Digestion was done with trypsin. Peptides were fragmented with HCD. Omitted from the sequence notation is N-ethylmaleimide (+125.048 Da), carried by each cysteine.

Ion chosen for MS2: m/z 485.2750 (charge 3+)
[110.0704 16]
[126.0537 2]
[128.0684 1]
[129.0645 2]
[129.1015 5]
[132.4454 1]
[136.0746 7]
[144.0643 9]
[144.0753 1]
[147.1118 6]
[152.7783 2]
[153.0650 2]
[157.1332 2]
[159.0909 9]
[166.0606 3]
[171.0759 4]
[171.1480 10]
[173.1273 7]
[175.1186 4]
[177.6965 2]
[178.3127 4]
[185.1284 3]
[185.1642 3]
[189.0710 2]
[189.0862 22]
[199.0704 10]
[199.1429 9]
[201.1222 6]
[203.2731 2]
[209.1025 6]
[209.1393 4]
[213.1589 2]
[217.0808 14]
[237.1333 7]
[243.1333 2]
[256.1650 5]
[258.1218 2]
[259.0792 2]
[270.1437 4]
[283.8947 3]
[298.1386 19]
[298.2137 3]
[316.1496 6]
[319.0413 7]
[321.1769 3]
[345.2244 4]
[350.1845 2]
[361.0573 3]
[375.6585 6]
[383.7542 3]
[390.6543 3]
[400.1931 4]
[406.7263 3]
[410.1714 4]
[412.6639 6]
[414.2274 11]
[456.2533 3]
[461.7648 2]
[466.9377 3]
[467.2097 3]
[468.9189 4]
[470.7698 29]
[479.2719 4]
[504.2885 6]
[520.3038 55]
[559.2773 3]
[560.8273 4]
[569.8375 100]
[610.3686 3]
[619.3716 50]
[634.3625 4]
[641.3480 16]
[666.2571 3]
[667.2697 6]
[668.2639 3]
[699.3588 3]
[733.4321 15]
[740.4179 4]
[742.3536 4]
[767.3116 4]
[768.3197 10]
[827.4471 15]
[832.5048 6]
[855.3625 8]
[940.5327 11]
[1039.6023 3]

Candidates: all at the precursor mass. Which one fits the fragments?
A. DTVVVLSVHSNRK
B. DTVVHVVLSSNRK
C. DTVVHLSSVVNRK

Which one? A, DTVVVLSVHSNRK. Totals of matched b and y ions: 15 for A, 8 for B and 7 for C.

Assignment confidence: high
Matched peaks: 110.0704 = imm H; 129.1015 = y1-H2O+; 147.1118 = y1+; 171.1480 = VV-CO internal; 173.1273 = TV-CO internal; 185.1642 = VL-CO internal; 189.0862 = a2+; 199.0704 = b2-H2O+; 199.1429 = VV internal; 201.1222 = TV internal; 209.1393 = VH-CO internal; 213.1589 = VL internal; 217.0808 = b2+; 237.1333 = VH internal; 298.1386 = b3-H2O+; 298.2137 = VVV internal; 316.1496 = b3+; 321.1769 = y5++; 414.2274 = y7++; 461.7648 = y8-H2O++; 470.7698 = y8++; 479.2719 = precursor-H2O+++; 504.2885 = y4+; 520.3038 = y9++; 560.8273 = y10-H2O++; 569.8375 = y10++; 610.3686 = y11-H2O++; 619.3716 = y11++; 641.3480 = y5+; 740.4179 = y6+; 827.4471 = y7+; 940.5327 = y8+; 1039.6023 = y9+